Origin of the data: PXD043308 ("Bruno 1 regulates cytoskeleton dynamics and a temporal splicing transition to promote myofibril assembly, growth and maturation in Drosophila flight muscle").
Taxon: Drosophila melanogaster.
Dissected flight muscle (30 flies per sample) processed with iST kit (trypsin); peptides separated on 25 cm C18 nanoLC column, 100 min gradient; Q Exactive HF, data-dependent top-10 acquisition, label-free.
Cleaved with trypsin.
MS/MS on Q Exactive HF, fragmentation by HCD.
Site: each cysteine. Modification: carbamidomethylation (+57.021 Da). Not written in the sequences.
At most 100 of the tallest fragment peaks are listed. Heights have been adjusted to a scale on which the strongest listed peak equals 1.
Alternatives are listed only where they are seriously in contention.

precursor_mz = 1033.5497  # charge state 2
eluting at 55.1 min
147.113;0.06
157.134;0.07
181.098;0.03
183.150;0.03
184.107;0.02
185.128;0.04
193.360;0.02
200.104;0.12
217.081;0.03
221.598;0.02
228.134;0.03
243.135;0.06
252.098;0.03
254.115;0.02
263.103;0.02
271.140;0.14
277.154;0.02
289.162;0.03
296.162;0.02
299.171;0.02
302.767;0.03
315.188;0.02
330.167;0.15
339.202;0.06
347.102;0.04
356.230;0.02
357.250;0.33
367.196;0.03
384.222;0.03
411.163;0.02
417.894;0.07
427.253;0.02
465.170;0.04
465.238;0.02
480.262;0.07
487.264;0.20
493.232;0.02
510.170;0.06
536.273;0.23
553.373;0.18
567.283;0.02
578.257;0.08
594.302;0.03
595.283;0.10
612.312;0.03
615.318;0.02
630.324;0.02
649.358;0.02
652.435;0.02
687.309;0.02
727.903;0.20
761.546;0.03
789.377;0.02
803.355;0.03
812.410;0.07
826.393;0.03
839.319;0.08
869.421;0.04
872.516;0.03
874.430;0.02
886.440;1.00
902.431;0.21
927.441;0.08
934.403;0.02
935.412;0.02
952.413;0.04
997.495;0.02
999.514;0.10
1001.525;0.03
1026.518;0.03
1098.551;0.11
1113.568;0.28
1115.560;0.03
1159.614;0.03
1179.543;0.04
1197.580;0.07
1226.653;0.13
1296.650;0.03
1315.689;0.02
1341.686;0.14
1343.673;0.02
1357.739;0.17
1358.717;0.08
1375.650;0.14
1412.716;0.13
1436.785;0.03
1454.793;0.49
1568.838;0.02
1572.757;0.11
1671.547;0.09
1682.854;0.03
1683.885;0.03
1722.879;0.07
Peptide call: QAAINNPPTGTEGYVPVPIK (secure, 99%)
Modifications: none | Elemental formula: C93H148N24O29 | Precursor error: +0.2 ppm | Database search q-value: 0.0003 | Protein match: PDZ and LIM domain protein Zasp (Zasp52, A1ZA47) | Precursor neutral mass: 2065.085 Da | Residues the ladder does not order: Q1-A2, P8-E12, G13-Y14, P16-V17, P18-I19
What each peak is: 147.113 = y1+, 357.250 = y3+, 553.373 = y5+, 652.435 = y6+, 872.516 = y8+, 1357.739 = y13+, 1454.793 = y14+, 727.903 = y14++, 1568.838 = y15+, 1682.854 = y16+, 200.104 = b2+, 271.140 = b3+, 384.222 = b4+, 612.312 = b6+, 1436.785 = y14-H2O+, 254.115 = b3-NH3+, 367.196 = b4-NH3+, 480.262 = b5-H2O+, 594.302 = b6-H2O+, 595.283 = b6-NH3+, 789.377 = b8-NH3+, 356.230 = a4+, 296.162 = internal PPT, 299.171 = internal AIN